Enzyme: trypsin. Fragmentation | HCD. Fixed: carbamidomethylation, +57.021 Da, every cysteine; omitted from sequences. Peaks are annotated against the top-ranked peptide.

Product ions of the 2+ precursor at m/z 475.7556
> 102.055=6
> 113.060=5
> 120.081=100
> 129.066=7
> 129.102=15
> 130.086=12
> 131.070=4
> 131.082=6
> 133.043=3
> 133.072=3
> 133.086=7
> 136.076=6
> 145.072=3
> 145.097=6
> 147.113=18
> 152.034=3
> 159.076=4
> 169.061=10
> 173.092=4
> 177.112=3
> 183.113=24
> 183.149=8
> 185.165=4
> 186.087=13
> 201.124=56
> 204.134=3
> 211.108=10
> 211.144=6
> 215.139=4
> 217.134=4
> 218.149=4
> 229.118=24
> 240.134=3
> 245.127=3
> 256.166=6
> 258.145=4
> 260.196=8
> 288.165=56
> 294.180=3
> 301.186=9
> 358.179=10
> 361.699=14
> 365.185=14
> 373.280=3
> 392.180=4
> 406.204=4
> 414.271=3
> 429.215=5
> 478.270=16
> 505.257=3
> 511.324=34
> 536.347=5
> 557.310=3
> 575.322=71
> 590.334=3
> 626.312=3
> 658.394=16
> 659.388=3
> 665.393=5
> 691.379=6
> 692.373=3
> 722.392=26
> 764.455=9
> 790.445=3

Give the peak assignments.
- 147.113: y1 +K
- 218.149: y2 +A
- 365.185: y3 +M[Oxidation]
- 478.270: y4 +I
- 575.322: y5 +P
- 288.165: y5(2+)
- 722.392: y6 +F
- 361.699: y6(2+)
- 229.118: b2 +EV
- 129.102: y1-18
- 130.086: y1-17
- 301.186: y3-64
- 414.271: y4-64
- 511.324: y5-64
- 256.166: y5-64(2+)
- 658.394: y6-64
- 211.108: b2-18
- 358.179: b3-18
- 102.055: a1
- 201.124: a2
- 183.149: internal PI-28
- 211.144: internal PI
- 217.134: internal FP-28
- 245.127: internal FP
- 429.215: internal PIM[Oxidation]A
- 120.081: Imm-F

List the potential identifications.
EVFPIM[Oxidation]AK (confidence 99%)

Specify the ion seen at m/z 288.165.
mz=288.165; ion=y5(2+); description=the last 5 residues (PIMAK), charge 2+

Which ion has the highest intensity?
The peak at m/z 120.081 comes from Imm-F, that is, the immonium ion of phenylalanine.

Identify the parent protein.
Mannose-1-phosphate guanylyltransferase catalytic subunit beta (GMPPB, Q9Y5P6), residues 196 to 203.